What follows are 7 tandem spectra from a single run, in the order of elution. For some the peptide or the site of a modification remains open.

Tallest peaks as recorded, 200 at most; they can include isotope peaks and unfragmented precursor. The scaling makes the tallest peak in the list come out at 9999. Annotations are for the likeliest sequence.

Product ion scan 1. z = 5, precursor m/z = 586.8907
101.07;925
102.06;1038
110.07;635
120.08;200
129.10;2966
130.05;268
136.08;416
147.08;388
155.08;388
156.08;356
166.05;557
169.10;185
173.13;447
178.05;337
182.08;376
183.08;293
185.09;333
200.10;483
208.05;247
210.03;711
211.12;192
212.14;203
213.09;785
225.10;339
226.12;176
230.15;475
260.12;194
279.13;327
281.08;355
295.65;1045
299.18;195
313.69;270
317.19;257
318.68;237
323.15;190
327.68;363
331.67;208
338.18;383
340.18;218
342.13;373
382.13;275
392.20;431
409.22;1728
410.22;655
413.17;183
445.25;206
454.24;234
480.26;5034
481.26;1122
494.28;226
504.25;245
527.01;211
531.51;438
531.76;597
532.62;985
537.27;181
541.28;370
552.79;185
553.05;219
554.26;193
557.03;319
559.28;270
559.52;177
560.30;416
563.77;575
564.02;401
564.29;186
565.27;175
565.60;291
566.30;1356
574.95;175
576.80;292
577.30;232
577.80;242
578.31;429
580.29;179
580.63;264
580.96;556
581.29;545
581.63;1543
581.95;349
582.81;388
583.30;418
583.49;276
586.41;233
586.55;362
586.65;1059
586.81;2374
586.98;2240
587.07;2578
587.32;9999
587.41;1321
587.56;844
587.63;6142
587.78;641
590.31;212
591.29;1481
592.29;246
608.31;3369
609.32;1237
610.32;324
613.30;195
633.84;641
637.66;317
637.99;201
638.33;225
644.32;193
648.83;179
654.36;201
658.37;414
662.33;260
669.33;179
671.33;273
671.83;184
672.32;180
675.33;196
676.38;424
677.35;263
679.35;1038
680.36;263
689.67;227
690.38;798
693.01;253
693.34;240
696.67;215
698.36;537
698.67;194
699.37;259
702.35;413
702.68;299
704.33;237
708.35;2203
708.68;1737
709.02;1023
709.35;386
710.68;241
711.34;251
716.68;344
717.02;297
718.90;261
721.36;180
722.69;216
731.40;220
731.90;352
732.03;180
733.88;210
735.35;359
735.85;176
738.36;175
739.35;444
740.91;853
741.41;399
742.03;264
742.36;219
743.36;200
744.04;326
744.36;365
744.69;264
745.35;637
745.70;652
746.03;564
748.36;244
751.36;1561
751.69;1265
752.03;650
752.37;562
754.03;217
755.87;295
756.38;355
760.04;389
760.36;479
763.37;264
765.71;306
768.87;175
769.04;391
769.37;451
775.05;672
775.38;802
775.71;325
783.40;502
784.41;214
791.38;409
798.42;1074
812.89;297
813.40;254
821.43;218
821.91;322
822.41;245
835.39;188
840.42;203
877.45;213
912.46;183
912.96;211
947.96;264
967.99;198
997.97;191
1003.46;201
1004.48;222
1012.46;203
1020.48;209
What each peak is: 101.07 = imm(Q), 102.06 = imm(E), 110.07 = imm(H), 136.08 = imm(Y), 155.08 = int. GP, 182.08 = y1, 185.09 = int. PS, 200.10 = int. AQ, 212.14 = b2-H2O, 213.09 = int. PD, 225.10 = int. SH, 230.15 = b2, 318.68 = b6-H2O++, 327.68 = b6++, 331.67 = y6-NH3++, 338.18 = y2, 340.18 = y6++, 342.13 = int. PDE, 392.20 = b7++, 409.22 = y3, 410.22 = y3 iso1, 413.17 = int. PDEA, 454.24 = b4, 480.26 = y4, 481.26 = y4 iso1, 504.25 = b15+++, 541.28 = b5, 554.26 = y10++, 576.80 = b11++, 577.30 = b11++ iso1, 577.80 = b11++ iso2, 583.49 = p-NH3^5, 591.29 = y5-NH3, 608.31 = y5, 609.32 = y5 iso1, 610.32 = y5 iso2, 637.66 = b20+++, 637.99 = b20+++ iso1, 638.33 = b20+++ iso2, 648.83 = b13++, 654.36 = b6, 662.33 = y6-NH3, 679.35 = y6, 680.36 = y6 iso1, 698.36 = b14++, 708.35 = b22+++, 708.68 = b22+++ iso1, 709.02 = b22+++ iso2, 709.35 = b22+++ iso3, 716.68 = y22+++, 717.02 = y22+++ iso1, 751.36 = b23+++, 751.69 = b23+++ iso1, 752.03 = b23+++ iso2, 752.37 = b23+++ iso3, 755.87 = b15++, 775.05 = b24+++, 775.38 = b24+++ iso1, 775.71 = b24+++ iso2, 783.40 = b7, 784.41 = b7 iso1, 791.38 = y7-NH3, 812.89 = b17++, 813.40 = b17++ iso1, 840.42 = b8, 912.46 = b19++, 912.96 = b19++ iso1, 1003.46 = y9-NH3, 1020.48 = y9
Proposed sequence: TKSHSLEGPSKGSVN(deam)GGKASPDEAQAARY
Posterior probability: 0.75

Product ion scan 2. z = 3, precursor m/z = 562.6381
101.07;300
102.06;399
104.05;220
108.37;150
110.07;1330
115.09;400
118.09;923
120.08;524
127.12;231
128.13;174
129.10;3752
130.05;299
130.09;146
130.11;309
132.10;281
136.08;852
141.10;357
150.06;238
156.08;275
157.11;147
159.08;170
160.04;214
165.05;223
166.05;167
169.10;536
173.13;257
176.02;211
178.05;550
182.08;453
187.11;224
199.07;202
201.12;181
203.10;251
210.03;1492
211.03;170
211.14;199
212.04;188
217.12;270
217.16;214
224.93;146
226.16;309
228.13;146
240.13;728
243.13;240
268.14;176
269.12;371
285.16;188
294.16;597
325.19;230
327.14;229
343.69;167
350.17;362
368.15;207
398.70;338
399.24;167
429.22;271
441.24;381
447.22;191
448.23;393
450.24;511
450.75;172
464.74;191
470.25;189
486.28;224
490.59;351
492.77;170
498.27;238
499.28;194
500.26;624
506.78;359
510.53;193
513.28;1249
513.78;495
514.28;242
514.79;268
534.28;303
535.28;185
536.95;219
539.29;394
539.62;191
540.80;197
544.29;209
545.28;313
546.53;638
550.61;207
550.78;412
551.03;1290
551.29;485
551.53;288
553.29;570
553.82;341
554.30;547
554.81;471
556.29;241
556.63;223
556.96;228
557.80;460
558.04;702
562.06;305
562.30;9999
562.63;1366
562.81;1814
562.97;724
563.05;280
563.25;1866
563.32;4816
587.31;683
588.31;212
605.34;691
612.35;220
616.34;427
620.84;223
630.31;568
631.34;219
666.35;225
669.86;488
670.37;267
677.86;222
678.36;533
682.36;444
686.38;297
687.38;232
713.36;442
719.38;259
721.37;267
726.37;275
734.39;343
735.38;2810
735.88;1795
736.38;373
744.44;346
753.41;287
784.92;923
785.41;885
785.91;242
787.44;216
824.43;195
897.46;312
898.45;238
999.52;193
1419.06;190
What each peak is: 102.06 = imm(E), 110.07 = imm(H), 120.08 = imm(F), 294.16 = y5++, 343.69 = y6++, 429.22 = b8++, 450.24 = y4, 464.74 = b9++, 500.26 = b10++, 540.80 = b11-H2O++, 556.29 = p-H2O+++, 556.63 = p-NH3+++, 556.96 = p-NH3+++ iso1, 562.30 = p+++, 562.63 = p+++ iso1, 587.31 = y5, 588.31 = y5 iso1, 682.36 = b14++, 686.38 = y6, 719.38 = y14-H2O++, 999.52 = b10
Proposed sequence: KTRAEAEAAAVHGARF with an M+1 precursor
Posterior probability: 0.90
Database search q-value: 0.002

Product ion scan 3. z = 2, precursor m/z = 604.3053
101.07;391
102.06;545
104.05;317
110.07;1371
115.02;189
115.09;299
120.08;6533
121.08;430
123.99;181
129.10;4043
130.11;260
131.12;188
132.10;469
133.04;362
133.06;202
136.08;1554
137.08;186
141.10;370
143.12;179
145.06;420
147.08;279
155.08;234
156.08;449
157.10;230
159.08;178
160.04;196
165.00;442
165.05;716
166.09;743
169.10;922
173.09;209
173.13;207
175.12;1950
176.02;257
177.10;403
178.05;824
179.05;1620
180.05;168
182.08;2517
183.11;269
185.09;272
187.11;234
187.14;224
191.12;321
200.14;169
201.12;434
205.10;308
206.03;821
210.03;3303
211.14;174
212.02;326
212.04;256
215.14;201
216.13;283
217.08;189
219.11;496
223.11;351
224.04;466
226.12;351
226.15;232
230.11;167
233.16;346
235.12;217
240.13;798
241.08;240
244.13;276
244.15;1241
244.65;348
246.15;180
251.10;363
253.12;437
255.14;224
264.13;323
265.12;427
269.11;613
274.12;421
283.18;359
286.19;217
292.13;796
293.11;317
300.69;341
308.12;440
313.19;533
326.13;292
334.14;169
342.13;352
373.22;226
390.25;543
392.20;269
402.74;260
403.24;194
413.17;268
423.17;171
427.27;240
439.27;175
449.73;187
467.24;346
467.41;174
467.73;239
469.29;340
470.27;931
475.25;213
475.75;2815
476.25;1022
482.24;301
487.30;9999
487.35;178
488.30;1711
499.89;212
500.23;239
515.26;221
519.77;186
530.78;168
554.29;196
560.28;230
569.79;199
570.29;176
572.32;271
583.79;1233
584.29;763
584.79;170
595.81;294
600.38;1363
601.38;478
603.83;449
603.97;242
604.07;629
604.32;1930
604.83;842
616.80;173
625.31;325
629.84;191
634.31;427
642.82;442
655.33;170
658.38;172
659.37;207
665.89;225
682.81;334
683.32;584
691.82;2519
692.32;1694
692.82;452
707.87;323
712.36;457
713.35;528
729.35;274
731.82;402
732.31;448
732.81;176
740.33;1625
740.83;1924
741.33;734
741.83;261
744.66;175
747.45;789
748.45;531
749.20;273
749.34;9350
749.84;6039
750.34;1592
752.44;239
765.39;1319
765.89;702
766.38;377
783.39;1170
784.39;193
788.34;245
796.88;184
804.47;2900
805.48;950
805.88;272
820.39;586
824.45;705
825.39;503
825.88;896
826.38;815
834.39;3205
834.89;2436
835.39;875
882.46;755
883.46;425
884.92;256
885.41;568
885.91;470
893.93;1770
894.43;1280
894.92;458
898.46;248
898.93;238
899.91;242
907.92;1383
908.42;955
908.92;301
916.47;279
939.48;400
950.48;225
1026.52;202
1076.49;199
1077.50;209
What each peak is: 136.08 = imm(Y), 137.08 = imm(Y) iso1, 155.08 = b2, 182.08 = y1, 251.10 = y2-H2O, 269.11 = y2, 283.18 = b3, 308.12 = y3-H2O, 326.13 = y3, 392.20 = b9++, 439.27 = b5, 554.29 = b6, 655.33 = b7, 712.36 = b8, 765.39 = b9-H2O, 766.38 = b9-NH3, 783.39 = b9, 784.39 = b9 iso1, 882.46 = b10, 883.46 = b10 iso1, 939.48 = b11, 1026.52 = b12
Proposed sequence: GPKGVN(deam)TGAVGSY
Posterior probability: 0.60

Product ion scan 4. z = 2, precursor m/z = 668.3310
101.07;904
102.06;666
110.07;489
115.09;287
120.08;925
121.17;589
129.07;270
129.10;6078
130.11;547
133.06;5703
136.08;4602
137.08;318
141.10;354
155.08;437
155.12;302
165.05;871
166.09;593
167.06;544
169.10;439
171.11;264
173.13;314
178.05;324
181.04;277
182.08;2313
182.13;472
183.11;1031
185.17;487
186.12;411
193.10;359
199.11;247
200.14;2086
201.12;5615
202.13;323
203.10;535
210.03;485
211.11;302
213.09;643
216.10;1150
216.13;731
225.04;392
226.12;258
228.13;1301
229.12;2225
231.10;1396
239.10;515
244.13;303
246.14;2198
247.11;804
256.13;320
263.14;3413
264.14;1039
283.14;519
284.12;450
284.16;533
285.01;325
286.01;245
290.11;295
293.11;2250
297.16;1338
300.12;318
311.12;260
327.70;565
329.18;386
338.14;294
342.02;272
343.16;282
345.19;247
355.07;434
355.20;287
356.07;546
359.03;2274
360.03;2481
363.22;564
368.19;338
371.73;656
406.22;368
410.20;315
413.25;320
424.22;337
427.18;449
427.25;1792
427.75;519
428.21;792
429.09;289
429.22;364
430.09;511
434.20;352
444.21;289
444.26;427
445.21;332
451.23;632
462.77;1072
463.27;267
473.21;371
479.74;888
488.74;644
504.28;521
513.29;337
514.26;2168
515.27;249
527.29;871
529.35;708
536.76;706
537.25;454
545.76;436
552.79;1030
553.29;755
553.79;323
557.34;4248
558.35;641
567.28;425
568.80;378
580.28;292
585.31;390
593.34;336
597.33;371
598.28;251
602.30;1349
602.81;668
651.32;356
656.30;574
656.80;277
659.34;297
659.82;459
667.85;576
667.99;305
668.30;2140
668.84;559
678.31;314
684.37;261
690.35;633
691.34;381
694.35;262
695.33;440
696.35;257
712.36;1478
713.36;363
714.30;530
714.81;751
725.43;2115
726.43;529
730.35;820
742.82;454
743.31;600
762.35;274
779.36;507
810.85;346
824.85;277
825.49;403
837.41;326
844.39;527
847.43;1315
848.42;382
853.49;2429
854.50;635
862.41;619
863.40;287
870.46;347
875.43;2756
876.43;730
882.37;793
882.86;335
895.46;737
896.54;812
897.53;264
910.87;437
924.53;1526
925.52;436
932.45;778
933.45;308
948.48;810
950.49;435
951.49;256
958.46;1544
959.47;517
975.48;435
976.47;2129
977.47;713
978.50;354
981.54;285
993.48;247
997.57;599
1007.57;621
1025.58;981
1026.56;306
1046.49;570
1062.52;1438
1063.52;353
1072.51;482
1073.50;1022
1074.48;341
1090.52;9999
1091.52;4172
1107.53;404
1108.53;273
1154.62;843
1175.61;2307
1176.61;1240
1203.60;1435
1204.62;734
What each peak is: 102.06 = imm(E), 133.06 = y1, 136.08 = imm(Y), 137.08 = imm(Y) iso1, 201.12 = a2, 202.13 = a2 iso1, 211.11 = b2-H2O, 228.13 = y2-H2O, 229.12 = b2, 246.14 = y2, 297.16 = b5-H2O++, 329.18 = int. TNL, 343.16 = y3-NH3, 444.21 = y4-NH3, 479.74 = b8-H2O++, 488.74 = b8++, 514.26 = b4, 515.27 = b4 iso1, 536.76 = b9-H2O++, 537.25 = b9-NH3++, 545.76 = b9++, 602.30 = b10++, 602.81 = b10++ iso1, 659.82 = p-NH3++, 690.35 = int. PTYTNL, 694.35 = b6-H2O, 695.33 = b6-NH3, 712.36 = b6, 713.36 = b6 iso1, 847.43 = a7, 875.43 = b7, 876.43 = b7 iso1, 948.48 = a8, 958.46 = b8-H2O, 959.47 = b8-H2O iso1, 976.47 = b8, 977.47 = b8 iso1, 978.50 = y8, 1062.52 = a9, 1063.52 = a9 iso1, 1072.51 = b9-H2O, 1073.50 = b9-NH3, 1090.52 = b9, 1091.52 = b9 iso1, 1175.61 = a10, 1176.61 = a10 iso1, 1203.60 = b10, 1204.62 = b10 iso1
Proposed sequence: DIERPTYTNLN
Posterior probability: 0.99
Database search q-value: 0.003

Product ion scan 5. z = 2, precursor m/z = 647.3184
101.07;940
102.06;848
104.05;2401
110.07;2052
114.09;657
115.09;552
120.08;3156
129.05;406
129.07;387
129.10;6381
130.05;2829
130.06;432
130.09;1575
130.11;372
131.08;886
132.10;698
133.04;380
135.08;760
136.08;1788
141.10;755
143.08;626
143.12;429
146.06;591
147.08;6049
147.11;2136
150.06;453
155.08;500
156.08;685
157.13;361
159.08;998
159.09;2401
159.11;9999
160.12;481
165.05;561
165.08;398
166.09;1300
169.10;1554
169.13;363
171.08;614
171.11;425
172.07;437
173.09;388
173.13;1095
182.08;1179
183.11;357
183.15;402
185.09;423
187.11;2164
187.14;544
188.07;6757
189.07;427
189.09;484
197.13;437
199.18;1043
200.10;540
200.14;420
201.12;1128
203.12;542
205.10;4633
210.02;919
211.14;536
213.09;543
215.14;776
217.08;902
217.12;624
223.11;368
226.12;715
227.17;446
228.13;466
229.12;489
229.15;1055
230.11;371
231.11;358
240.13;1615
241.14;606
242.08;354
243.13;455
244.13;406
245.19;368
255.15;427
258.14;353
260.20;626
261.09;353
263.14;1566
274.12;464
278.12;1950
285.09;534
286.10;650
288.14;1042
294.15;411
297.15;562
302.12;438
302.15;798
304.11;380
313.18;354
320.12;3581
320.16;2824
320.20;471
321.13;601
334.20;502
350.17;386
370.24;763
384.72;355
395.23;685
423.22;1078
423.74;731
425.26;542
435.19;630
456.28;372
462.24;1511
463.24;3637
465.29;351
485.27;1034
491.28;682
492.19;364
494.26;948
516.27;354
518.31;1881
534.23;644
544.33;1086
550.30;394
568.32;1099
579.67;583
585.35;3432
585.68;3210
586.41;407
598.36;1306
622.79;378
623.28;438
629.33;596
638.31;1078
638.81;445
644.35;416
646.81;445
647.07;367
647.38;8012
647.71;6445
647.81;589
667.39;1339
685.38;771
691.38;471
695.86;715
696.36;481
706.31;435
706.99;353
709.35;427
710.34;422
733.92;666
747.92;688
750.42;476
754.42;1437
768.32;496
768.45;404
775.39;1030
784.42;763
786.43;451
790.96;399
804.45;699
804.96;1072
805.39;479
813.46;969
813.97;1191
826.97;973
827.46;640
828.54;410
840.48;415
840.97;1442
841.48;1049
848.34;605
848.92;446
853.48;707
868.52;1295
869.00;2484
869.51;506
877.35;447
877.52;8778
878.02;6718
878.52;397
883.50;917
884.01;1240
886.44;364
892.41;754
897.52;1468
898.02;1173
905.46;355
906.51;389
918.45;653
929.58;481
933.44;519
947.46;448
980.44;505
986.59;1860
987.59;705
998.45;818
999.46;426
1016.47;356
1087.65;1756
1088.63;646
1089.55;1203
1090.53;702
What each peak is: 115.09 = a2, 143.08 = b2, 159.09 = imm(W), 205.10 = y1, 302.12 = y2-H2O, 320.12 = y2, 321.13 = y2 iso1, 334.20 = b7-H2O++, 370.24 = b4, 384.72 = b8-H2O++, 485.27 = b5, 598.36 = b6, 638.31 = p-H2O++, 638.81 = p-H2O++ iso1, 667.39 = b7-H2O, 685.38 = b7, 786.43 = b8, 1089.55 = b11
Proposed sequence: AAKVDLSTSTDW
Posterior probability: 0.90
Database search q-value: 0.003

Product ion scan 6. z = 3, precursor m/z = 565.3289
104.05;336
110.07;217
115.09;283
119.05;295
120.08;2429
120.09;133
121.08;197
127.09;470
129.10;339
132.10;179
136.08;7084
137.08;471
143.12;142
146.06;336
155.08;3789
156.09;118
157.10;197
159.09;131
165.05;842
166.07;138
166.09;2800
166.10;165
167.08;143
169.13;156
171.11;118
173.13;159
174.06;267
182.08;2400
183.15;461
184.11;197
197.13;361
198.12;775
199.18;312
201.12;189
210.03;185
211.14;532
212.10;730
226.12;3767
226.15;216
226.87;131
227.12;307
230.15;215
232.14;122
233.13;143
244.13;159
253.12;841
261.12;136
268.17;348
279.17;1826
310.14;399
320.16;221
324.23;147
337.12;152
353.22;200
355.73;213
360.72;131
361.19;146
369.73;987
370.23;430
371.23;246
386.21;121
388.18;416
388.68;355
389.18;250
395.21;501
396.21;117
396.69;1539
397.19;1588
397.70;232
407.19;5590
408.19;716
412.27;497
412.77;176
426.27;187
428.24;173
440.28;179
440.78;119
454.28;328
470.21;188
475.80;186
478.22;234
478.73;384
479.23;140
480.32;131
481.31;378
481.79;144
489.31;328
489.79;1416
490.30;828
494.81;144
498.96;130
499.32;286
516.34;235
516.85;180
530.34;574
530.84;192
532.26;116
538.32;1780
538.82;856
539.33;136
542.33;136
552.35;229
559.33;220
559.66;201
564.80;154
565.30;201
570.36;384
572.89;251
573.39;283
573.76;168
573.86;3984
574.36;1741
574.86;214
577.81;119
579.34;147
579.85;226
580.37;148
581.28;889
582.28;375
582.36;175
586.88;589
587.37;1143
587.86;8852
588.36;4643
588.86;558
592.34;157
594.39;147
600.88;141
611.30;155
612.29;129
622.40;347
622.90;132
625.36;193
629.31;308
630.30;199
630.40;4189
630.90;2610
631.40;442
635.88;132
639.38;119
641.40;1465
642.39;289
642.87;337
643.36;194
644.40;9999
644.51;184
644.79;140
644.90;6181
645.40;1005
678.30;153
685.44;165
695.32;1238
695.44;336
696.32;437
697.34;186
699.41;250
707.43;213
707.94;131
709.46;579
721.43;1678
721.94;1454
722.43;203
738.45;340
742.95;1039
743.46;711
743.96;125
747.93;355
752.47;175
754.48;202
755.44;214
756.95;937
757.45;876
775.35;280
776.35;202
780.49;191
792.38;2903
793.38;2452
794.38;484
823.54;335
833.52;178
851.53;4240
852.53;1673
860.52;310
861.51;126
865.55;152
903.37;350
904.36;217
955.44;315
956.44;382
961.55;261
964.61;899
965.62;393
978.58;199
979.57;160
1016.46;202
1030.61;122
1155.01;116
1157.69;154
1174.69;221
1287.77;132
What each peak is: 127.09 = int. PG-CO, 136.08 = imm(Y), 137.08 = imm(Y) iso1, 143.12 = int. GI-CO, 155.08 = int. PG, 156.09 = int. PG iso1, 169.13 = int. PV-CO, 171.11 = int. GI, 182.08 = y1, 183.15 = int. LP-CO, 197.13 = int. PV, 211.14 = int. LP, 226.12 = int. PGA, 227.12 = int. PGA iso1, 253.12 = y2, 268.17 = int. PGI, 310.14 = y3, 389.18 = y4-H2O, 407.19 = y4, 408.19 = y4 iso1, 428.24 = b3, 454.28 = b8++, 480.32 = int. PGIIV, 489.79 = b9++, 490.30 = b9++ iso1, 538.32 = b10++, 538.82 = b10++ iso1, 539.33 = b10++ iso2, 559.33 = p-H2O+++, 559.66 = p-H2O+++ iso1, 579.34 = b11-NH3++, 587.86 = b11++, 588.36 = b11++ iso1, 588.86 = b11++ iso2, 635.88 = b12-NH3++, 644.40 = b12++, 644.90 = b12++ iso1, 645.40 = b12++ iso2, 721.43 = b14++, 721.94 = b14++ iso1, 756.95 = b15++, 757.45 = b15++ iso1, 961.55 = b9-NH3, 978.58 = b9, 979.57 = b9 iso1
Proposed sequence: DRRPGIIVAPVLPGAY
Posterior probability: 0.99
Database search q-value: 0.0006

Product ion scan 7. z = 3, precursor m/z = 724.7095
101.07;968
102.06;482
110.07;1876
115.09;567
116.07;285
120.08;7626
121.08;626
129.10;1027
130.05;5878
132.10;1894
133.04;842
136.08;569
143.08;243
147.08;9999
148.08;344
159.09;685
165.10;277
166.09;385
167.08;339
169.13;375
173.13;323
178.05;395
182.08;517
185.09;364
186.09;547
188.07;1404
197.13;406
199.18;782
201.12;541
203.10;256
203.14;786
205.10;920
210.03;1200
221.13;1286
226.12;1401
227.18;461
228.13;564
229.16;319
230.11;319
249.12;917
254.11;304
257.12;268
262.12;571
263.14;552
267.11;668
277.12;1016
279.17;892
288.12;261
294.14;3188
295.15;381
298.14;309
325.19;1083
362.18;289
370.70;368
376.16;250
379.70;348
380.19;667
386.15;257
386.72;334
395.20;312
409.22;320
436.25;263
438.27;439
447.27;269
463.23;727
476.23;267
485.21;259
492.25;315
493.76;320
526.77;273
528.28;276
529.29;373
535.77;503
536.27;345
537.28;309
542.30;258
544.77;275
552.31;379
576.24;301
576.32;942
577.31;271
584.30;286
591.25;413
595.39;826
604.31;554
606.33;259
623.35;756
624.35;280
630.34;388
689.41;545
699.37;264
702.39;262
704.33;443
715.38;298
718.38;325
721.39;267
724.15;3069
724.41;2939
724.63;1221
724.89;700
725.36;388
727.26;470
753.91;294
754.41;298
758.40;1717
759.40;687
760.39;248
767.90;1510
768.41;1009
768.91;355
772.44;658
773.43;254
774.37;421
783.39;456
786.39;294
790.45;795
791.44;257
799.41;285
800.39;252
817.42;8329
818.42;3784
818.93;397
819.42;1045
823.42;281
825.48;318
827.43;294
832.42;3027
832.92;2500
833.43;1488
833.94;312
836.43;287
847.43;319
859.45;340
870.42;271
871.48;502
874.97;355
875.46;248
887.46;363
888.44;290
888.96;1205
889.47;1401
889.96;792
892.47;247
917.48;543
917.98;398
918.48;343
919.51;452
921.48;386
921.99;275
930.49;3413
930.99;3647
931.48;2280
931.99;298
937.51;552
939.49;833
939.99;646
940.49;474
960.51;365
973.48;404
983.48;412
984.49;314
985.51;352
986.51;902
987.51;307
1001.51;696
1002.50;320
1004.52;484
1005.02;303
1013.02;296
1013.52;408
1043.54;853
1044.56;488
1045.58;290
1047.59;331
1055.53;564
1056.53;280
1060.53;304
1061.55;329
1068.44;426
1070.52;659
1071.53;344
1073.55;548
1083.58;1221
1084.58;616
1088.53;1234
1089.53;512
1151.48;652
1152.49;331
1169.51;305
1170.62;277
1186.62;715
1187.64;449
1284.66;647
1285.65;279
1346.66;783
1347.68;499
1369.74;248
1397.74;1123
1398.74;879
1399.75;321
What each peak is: 101.07 = imm(Q), 120.08 = b2-NH3++, 132.10 = y1, 133.04 = imm(C(cam)), 203.14 = y2, 370.70 = b7-H2O++, 379.70 = b7++, 436.25 = b8++, 493.76 = b9++, 528.28 = b10-H2O++, 529.29 = b5, 630.34 = b6, 718.38 = p-H2O+++, 758.40 = b7, 759.40 = b7 iso1, 786.39 = b14++, 825.48 = y8, 871.48 = b8, 892.47 = b16++, 985.51 = y9, 986.51 = b9, 987.51 = b9 iso1, 1055.53 = b10-H2O, 1056.53 = b10-H2O iso1, 1073.55 = b10, 1186.62 = b11, 1346.66 = b12
Proposed sequence: VRMAATQIDSLC(cam)PQVINAAL with an M+1 precursor
Posterior probability: 0.65
Alternative assignments: VRMAATQIDSLC(cam)PQVIN(deam)AAL (prob. 0.20)
The extra dalton could be deamidation or an isotope peak.
Probable co-eluting peptide: ILDRGFDPSSPVLHELTFQ (3+, m/z 724.38): 147.08 = y1, 227.18 = b2, 294.14 = y2, 395.20 = y3, 702.39 = b6, 774.37 = y6, 817.42 = b7, 887.46 = y7, 1001.51 = b9, 1083.58 = y9, 1088.53 = b10, 1170.62 = y10, 1284.66 = b12, 1397.74 = b13

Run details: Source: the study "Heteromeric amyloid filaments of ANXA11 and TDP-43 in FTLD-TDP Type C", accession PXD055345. Organism(s): Homo sapiens. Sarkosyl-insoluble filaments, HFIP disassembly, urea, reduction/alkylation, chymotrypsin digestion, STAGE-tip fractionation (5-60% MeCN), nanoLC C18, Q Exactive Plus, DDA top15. Sample conditions: material: prefrontal cortex, sarkosyl-insoluble filament extract; clinical group: FTLD-TDP type C; extract: sarkosyl-insoluble, chymotrypsin digest; fraction: 2. The protease here was chymotrypsin. Setup: Q Exactive Plus, HCD.